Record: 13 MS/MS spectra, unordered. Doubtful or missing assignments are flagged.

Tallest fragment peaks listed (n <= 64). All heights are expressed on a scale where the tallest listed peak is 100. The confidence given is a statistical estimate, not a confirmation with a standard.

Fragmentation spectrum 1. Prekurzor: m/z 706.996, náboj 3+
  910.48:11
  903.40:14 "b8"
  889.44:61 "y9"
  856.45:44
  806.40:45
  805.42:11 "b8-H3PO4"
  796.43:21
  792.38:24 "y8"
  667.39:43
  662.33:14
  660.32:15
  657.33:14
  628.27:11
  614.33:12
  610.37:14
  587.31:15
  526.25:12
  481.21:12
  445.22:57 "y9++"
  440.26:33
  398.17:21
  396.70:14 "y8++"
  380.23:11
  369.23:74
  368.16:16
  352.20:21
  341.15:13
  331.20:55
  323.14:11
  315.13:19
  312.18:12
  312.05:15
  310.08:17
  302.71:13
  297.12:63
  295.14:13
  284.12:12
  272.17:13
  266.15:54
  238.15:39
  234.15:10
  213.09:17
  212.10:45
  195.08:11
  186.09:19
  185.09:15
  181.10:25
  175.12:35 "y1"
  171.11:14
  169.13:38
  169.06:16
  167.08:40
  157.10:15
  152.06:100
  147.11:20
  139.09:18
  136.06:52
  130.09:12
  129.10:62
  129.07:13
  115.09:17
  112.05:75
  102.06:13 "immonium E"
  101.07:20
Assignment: KPS(+79.97)IEGPNPTEPPSTSASSR
ID confidence: possible, 60%
Neutral mass: 2117.966 Da

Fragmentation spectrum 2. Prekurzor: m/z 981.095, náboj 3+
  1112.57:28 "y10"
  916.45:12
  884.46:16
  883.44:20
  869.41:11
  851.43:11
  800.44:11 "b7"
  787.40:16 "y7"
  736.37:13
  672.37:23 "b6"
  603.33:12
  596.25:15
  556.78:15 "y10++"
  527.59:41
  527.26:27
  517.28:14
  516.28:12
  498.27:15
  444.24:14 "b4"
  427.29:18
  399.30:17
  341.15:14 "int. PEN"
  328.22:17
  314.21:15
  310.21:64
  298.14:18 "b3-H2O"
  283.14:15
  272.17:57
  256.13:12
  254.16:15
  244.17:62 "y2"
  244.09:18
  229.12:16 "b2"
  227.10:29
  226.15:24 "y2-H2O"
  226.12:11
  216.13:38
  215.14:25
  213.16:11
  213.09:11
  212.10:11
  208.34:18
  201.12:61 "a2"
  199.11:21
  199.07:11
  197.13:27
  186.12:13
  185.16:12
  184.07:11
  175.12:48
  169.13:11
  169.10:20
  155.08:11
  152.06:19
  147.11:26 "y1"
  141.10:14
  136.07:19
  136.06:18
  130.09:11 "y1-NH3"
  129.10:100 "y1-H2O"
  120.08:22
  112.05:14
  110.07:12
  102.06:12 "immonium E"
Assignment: DISKLDKPS(+79.97)EPENS(+79.97)EPEVDENGKPK
ID confidence: probable, 85%
PTMs: phosphorylation on S9 and phosphorylation on S14 | Formula: C117H191N31O53P2 | Matched intensity: 33% | Source protein: JmjC domain-containing protein (dmm-1, Q1K4Y2) | Neutral mass: 2940.263 Da

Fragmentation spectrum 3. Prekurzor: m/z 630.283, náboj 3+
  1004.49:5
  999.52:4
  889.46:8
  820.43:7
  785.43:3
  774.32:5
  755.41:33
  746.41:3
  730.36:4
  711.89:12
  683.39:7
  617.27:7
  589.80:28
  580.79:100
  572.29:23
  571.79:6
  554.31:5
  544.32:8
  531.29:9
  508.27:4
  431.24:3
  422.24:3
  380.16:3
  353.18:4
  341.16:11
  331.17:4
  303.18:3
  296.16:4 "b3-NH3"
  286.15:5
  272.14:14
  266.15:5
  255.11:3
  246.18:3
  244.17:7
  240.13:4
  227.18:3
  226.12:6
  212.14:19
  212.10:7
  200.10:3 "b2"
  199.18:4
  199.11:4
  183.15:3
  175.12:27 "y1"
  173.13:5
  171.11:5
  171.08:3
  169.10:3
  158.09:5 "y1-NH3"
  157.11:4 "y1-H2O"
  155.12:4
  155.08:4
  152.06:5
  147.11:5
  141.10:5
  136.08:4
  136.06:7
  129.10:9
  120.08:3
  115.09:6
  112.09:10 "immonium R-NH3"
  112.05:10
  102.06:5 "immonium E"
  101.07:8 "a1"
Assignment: QALPETSSMVSSS(+79.97)ELSR
ID confidence: unlikely, 20%
Alternatives: QALPETSSMVSSSELS(+79.97)R [unlikely, 20%]; QALPETSSMVS(+79.97)SSELSR [unlikely, 5%]
Neutral mass: 1887.827 Da

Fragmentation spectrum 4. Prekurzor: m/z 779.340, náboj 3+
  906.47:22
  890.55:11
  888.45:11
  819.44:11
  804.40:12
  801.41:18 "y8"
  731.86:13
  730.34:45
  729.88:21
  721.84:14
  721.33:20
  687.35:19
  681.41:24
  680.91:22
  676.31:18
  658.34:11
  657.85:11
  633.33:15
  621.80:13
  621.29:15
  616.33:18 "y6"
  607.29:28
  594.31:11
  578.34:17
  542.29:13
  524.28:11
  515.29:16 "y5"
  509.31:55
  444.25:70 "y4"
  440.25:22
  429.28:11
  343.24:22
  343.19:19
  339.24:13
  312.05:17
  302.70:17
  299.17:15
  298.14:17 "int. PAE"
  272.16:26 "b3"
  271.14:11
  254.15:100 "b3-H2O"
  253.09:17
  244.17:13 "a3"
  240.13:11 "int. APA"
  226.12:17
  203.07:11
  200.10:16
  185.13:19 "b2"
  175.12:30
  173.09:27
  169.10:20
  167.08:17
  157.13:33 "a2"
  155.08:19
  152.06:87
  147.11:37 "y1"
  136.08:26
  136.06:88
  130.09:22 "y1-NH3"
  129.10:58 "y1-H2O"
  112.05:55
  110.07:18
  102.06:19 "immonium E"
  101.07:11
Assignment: ALSLAS(+79.97)TKGGSS(+79.97)DAENATAPAEK
ID confidence: unlikely, 25%
Alternatives: ALSLAS(+79.97)TKGGS(+79.97)SDAENATAPAEK [unlikely, 20%]; ALSLASTKGGS(+79.97)S(+79.97)DAENATAPAEK [unlikely, 10%]; ALSLAS(+79.97)T(+79.97)KGGSSDAENATAPAEK [unlikely, 10%]
Neutral mass: 2334.998 Da

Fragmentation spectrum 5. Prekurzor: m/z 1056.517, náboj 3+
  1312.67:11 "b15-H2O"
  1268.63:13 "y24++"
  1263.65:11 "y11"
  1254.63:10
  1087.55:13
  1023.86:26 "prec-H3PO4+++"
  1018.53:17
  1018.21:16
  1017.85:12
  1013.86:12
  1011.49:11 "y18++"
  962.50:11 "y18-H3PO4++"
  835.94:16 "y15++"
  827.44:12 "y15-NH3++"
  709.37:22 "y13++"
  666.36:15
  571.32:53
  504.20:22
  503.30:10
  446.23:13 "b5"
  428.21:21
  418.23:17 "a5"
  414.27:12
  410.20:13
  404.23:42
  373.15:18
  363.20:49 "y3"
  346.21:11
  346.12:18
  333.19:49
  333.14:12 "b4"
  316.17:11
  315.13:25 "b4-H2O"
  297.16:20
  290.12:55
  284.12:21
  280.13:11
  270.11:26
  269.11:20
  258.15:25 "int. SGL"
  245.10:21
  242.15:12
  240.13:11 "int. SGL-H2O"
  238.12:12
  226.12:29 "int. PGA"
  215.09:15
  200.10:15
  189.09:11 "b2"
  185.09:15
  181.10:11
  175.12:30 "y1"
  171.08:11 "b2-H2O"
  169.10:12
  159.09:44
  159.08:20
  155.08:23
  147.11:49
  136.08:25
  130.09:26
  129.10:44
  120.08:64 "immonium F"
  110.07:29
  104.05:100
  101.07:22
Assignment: STSGLVSSGTVGLPSS(+79.97)PRPGANRFPSLDSTR
ID confidence: likely, 75%
Alternatives: STSGLVSSGTVGLPS(+79.97)SPRPGANRFPSLDSTR [unlikely, 10%]
Source protein: Uncharacterized protein (NCU04732, Q7S6H3) | Neutral mass: 3166.529 Da

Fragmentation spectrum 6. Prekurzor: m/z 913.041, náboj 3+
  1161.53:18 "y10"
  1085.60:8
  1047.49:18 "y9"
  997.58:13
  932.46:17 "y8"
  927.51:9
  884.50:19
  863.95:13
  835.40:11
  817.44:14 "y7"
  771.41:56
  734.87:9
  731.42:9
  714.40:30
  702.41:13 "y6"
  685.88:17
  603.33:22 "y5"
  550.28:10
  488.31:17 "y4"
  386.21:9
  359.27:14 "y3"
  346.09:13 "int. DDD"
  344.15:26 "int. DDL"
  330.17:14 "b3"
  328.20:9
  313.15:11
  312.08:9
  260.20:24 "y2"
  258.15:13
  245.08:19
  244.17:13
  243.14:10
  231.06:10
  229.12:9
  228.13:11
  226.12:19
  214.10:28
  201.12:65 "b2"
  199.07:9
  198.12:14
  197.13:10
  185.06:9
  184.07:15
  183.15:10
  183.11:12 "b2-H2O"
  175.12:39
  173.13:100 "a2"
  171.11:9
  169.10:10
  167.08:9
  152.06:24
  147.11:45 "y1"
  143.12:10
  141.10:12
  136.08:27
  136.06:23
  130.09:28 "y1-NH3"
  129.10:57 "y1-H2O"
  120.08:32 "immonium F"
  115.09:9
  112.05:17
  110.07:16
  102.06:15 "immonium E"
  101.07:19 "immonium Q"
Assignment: SLESS(+79.97)FQSDGDDDLNDDDVDEVIK
ID confidence: possible, 45%
Alternatives: SLES(+79.97)SFQSDGDDDLNDDDVDEVIK [unlikely, 25%]; SLESSFQS(+79.97)DGDDDLNDDDVDEVIK [unlikely, 15%]
Source protein: DNA 3'-5' helicase (NCU06438, Q7RYX9) | Neutral mass: 2736.101 Da

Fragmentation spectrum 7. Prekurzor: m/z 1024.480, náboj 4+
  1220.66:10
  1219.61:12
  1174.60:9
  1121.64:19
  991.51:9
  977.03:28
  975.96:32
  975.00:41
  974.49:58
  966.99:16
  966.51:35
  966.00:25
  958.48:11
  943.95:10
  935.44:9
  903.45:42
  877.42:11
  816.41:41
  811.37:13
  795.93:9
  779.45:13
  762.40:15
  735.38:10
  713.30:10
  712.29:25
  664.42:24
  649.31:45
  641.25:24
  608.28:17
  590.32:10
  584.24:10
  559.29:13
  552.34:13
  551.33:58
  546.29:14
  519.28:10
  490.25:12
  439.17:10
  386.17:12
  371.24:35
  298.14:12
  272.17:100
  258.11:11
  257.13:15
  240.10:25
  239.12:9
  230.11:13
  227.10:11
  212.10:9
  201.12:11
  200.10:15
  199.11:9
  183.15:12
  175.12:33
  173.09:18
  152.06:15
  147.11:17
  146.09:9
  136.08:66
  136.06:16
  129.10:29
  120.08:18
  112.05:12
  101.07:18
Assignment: no reliable match
Neutral mass: 4093.891 Da

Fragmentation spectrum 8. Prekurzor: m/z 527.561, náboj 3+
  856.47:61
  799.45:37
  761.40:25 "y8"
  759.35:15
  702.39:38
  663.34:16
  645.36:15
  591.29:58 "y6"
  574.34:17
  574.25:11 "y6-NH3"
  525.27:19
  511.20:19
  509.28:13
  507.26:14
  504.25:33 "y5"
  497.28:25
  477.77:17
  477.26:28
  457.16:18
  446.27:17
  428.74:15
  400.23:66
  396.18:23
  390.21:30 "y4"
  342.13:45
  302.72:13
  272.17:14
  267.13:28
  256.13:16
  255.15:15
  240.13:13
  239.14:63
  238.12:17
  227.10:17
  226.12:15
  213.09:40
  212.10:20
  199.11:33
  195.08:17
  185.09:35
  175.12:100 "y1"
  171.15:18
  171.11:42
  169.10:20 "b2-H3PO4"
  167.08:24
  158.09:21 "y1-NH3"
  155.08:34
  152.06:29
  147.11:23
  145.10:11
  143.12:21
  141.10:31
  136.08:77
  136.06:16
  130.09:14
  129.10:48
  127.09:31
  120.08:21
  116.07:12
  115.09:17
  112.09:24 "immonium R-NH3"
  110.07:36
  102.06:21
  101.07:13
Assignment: S(+79.97)VTSS(+79.97)VVGLSNGSAR
ID confidence: unlikely, 35%
Alternatives: S(+79.97)VTS(+79.97)SVVGLSNGSAR [unlikely, 15%]; SVTS(+79.97)S(+79.97)VVGLSNGSAR [unlikely, 15%]; S(+79.97)VT(+79.97)SSVVGLSNGSAR [unlikely, 10%]
Neutral mass: 1579.661 Da

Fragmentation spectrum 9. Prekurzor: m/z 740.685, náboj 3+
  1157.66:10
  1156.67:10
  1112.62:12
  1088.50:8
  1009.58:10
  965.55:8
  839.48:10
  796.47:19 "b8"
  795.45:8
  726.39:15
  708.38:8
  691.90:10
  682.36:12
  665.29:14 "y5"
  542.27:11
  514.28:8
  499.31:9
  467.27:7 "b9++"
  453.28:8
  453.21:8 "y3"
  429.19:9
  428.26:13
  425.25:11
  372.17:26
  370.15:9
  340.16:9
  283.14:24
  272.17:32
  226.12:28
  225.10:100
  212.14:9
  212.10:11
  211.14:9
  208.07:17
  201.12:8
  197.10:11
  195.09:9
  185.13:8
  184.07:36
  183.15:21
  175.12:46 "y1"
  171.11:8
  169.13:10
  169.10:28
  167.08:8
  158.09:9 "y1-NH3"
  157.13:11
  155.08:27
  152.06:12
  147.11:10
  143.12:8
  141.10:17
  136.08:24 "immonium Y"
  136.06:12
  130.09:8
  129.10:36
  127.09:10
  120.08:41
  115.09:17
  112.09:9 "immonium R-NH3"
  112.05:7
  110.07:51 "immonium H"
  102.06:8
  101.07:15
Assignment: TSLARPVAHT(+79.97)PLGSSPDYDR
ID confidence: possible, 45%
Alternatives: TSLARPVAHTPLGSS(+79.97)PDYDR [unlikely, 30%]; TSLARPVAHTPLGS(+79.97)SPDYDR [unlikely, 10%]
Source protein: non-specific serine/threonine protein kinase (stk-6, V5IQF9) | Neutral mass: 2219.033 Da

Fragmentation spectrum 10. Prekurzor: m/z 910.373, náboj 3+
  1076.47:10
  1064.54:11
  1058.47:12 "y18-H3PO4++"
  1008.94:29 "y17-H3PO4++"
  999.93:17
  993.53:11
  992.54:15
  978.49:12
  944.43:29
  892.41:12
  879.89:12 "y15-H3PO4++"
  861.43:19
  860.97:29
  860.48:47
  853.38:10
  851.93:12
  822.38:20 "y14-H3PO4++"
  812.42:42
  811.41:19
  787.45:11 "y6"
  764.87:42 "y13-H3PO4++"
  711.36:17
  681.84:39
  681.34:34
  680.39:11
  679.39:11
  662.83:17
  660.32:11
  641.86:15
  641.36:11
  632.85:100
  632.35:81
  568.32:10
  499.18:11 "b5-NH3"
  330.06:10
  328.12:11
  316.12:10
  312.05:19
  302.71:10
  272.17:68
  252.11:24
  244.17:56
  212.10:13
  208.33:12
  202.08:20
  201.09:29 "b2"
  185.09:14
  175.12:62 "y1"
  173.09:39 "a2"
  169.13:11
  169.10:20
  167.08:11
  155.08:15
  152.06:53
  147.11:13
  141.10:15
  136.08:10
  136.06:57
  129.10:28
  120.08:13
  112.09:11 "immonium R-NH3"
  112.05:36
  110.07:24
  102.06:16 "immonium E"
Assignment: AESNNVEEDDAS(+79.97)LEEDDDVELRR
ID confidence: probable, 90%
PTMs: phosphorylation on S12 | Formula: C104H166N31O53P | Matched intensity: 19% | Source protein: Ribosome biogenesis protein NOP53 (NCU05233, Q7S8H5) | Neutral mass: 2728.097 Da

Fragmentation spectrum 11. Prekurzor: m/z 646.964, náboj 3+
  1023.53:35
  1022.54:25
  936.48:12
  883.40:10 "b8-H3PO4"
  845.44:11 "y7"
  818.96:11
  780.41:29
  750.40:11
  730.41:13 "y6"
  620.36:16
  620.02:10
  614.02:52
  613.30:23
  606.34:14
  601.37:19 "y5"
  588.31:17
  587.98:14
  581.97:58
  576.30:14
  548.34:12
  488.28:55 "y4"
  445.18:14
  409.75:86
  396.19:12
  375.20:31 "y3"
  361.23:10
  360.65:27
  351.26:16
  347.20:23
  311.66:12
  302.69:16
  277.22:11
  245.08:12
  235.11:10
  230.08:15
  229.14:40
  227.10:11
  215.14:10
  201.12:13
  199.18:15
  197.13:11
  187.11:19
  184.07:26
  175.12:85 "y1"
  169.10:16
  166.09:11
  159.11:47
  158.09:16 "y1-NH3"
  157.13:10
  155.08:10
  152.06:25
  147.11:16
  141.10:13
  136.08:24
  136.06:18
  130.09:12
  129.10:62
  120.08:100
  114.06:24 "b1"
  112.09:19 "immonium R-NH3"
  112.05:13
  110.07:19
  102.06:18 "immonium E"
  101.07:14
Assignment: (+42.01)-ADNS(+79.97)LDRSLDEILAER
ID confidence: likely, 75%
Alternatives: (+42.01)-ADNSLDRS(+79.97)LDEILAER [unlikely, 20%]
Source protein: RRM domain-containing protein (NCU07421, Q7S1F3) | Neutral mass: 1937.870 Da

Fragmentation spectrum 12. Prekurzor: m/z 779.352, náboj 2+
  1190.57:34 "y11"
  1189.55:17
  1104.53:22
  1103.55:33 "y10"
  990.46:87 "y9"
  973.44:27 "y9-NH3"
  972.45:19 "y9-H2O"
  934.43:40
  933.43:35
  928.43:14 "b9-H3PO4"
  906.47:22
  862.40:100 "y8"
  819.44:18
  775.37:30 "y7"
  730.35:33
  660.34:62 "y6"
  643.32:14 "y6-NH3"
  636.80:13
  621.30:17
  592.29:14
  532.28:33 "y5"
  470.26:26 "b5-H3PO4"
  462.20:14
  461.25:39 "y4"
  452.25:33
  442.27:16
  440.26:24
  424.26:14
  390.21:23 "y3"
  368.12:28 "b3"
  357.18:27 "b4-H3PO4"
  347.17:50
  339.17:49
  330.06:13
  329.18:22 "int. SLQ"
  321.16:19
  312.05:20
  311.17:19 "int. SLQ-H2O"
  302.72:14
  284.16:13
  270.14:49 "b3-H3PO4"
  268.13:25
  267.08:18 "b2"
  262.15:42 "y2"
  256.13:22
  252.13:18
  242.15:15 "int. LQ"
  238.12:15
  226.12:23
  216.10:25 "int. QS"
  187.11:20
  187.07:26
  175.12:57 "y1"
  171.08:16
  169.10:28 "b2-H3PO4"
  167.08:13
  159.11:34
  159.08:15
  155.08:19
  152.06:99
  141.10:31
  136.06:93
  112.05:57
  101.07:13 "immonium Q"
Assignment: S(+79.97)VTSLQSDQAAQSR
ID confidence: possible, 55%
Alternatives: SVT(+79.97)SLQSDQAAQSR [possible, 40%]
Source protein: Calcium channel YVC1-like C-terminal transmembrane domain-containing protein (NCU06601, Q7S9R4) | Neutral mass: 1556.689 Da

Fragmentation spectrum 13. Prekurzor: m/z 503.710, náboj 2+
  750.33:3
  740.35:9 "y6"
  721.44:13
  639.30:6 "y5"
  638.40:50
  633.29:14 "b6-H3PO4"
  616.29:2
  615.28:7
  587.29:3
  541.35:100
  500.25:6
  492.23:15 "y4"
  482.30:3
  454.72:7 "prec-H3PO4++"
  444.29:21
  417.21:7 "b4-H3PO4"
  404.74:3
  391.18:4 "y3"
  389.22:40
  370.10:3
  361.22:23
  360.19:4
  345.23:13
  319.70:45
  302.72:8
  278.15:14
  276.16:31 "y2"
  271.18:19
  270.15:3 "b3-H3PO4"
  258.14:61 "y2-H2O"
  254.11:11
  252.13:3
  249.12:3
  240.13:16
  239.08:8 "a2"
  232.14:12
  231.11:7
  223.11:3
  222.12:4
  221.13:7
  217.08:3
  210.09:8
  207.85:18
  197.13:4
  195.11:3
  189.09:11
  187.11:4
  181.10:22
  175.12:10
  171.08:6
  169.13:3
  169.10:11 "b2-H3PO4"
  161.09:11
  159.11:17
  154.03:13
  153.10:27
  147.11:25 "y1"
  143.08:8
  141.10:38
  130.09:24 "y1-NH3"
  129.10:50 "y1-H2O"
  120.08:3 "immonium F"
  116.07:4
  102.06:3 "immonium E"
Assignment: S(+79.97)VTFTDEK
ID confidence: confident, 98%
PTMs: phosphorylation on S1 | Formula: C40H64N9O19P | Matched intensity: 30% | Source protein: Eukaryotic translation initiation factor 2 beta subunit (NCU04640, V5IMJ8) | Neutral mass: 1005.405 Da

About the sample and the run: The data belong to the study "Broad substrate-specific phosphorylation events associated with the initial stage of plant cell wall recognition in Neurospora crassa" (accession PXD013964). Biological source: Neurospora crassa. Digestion protease: trypsin. Mass spectrometer used: Q Exactive.